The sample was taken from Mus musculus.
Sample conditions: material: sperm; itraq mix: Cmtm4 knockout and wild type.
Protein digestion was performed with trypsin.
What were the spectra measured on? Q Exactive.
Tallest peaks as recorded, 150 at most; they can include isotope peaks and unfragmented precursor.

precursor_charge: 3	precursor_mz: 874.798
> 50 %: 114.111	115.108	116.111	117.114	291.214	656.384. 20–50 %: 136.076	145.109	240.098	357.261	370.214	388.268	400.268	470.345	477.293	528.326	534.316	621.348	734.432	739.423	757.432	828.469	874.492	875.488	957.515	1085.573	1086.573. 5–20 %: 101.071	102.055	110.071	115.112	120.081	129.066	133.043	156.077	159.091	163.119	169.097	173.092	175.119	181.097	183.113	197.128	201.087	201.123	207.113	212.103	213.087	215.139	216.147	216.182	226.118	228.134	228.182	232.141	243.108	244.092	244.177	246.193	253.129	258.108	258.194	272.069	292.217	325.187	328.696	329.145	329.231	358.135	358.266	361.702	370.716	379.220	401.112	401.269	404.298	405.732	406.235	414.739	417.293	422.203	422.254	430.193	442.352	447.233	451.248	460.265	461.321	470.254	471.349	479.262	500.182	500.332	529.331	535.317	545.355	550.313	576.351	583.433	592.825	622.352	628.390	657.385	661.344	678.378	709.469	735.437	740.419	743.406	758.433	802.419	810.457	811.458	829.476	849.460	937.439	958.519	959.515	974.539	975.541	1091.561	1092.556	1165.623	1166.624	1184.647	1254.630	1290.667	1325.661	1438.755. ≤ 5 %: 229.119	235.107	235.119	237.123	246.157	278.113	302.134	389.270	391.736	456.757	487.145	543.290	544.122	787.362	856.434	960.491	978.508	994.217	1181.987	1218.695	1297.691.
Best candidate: (itraq4)-AIAQQTAEQVLAYNQDLSGWK(itraq4)
Confidence: confident
PTMs: an iTRAQ 4-plex tag on the N-terminus and an iTRAQ 4-plex tag on K21; Formula: C111[13C]6H184N30[15N]2O36; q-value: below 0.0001; Organism: Mus musculus; Precursor neutral mass: 2621.372 Da; Residues whose order the peaks leave open: N14-Q15
Annotation: 101.071 (immonium Q), 102.055 (immonium E), 114.111 (reporter), 115.108 (reporter), 115.112 (reporter), 116.111 (reporter), 117.114 (reporter), 136.076 (immonium Y), 145.109 (whole tag), 159.091 (immonium W), 173.092 (int. TA), 183.113 (int. LS-H2O), 201.087 (int. AE), 201.123 (int. LS), 207.113 (int. AY-CO), 216.147 (b1), 228.134 (int. QV), 229.119 (int. DL), 235.107 (int. AY), 240.098 (int. EQ-H2O), 243.108 (int. NQ), 244.092 (int. QD), 258.108 (int. EQ), 278.113 (int. YN), 291.214 (y1), 292.217 (y1 M+1), 302.134 (int. TAE), 329.145 (int. AEQ), 329.231 (b2), 358.135 (int. NQD), 400.268 (b3), 401.269 (b3 M+1), 430.193 (int. QTAE), 460.265 (y2-NH3), 477.293 (y2), 500.332 (a4), 528.326 (b4), 529.331 (b4 M+1), 534.316 (y3), 535.317 (y3 M+1), 621.348 (y4), 622.352 (y4 M+1), 628.390 (a5), 656.384 (b5), 657.385 (b5 M+1), 734.432 (y5), 735.437 (y5 M+1), 739.423 (b6-H2O), 757.432 (b6), 758.433 (b6 M+1), 810.457 (b7-H2O), 811.458 (b7-H2O M+1), 828.469 (b7), 829.476 (b7 M+1), 849.460 (y6), 957.515 (b8), 958.519 (b8 M+1), 959.515 (b8 M+2), 960.491 (y7-NH3), 1085.573 (b9), 1086.573 (b9 M+1), 1091.561 (y8), 1092.556 (y8 M+1), 1184.647 (b10), 1254.630 (y9), 1325.661 (y10), 1438.755 (y11)